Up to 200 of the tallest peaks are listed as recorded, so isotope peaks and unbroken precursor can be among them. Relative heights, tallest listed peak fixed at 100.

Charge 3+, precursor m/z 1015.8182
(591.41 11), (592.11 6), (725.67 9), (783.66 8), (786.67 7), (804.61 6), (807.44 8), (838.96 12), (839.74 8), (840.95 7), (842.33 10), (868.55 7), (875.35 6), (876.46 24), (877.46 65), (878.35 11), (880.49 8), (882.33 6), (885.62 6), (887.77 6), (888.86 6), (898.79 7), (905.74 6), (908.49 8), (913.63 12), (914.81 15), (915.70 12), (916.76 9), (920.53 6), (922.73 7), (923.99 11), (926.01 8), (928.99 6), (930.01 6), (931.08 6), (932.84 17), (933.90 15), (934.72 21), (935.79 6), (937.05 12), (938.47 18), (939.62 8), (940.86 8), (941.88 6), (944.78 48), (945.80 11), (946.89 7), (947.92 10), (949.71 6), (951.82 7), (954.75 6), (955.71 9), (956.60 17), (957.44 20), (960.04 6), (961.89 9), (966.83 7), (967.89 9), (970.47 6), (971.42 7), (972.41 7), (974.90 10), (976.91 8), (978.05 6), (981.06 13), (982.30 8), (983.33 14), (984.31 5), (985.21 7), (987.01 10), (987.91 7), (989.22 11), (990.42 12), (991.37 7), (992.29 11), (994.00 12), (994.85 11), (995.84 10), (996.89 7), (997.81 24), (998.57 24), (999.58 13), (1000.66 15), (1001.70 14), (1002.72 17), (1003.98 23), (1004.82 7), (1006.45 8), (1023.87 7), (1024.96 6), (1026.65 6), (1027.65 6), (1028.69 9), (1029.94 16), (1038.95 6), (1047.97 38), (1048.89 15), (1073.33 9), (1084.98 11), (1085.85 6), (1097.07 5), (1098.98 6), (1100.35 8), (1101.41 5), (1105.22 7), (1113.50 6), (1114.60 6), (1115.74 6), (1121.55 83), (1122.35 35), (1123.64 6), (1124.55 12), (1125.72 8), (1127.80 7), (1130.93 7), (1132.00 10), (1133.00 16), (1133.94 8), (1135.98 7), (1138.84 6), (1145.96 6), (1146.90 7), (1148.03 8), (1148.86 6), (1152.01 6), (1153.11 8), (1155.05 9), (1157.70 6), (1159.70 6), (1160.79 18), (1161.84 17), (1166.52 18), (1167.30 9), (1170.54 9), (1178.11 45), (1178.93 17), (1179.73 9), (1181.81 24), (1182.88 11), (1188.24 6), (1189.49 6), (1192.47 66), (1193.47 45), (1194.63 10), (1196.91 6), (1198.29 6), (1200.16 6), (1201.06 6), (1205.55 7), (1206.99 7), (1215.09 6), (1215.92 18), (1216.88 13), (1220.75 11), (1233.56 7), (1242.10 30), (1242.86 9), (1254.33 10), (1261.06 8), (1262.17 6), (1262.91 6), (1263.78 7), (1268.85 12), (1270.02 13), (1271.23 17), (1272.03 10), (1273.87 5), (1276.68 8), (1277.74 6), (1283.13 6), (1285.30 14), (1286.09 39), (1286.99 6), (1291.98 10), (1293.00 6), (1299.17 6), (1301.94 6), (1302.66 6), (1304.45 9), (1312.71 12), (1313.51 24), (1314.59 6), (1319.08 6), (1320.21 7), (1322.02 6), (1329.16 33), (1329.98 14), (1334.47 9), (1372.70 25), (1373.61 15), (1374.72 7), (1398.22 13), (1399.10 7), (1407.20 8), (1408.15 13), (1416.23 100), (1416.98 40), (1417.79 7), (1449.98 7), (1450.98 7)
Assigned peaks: y14++ (842.33); y19++ (1047.97); y20++ +F (1121.55); y21++ +I (1178.11); y22++ +Q (1242.10); y23++ +S (1286.09); y24++ +S (1329.16); y25++ +S (1372.70); y26++ +S (1416.23); y26+++ (944.78)
Proposed peptide: TLSSSSQIFGGILAN(deam)HYSPPEGMNFDFK (uncertain); alternatively TLSSSSQIFGGILANHYSPPEGMN(deam)FDFK (outside chance)
The site of the modification is ambiguous.
Precursor neutral mass: 3044.433 Da

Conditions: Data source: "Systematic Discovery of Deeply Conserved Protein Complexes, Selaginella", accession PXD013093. Organism(s): Selaginella moellendorffii. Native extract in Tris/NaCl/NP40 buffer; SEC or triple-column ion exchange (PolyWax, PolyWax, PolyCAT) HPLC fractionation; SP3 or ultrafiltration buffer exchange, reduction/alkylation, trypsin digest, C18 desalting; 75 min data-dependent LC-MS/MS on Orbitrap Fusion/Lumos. The sample: run type: fraction series; material: green tissue; extract: native protein extract, size exclusion chromatography; fraction: SEC fraction 20. Enzymatic digestion was performed using trypsin. For these measurements the instrument was Orbitrap Fusion Lumos. Fragment tolerance: 0.5 m/z.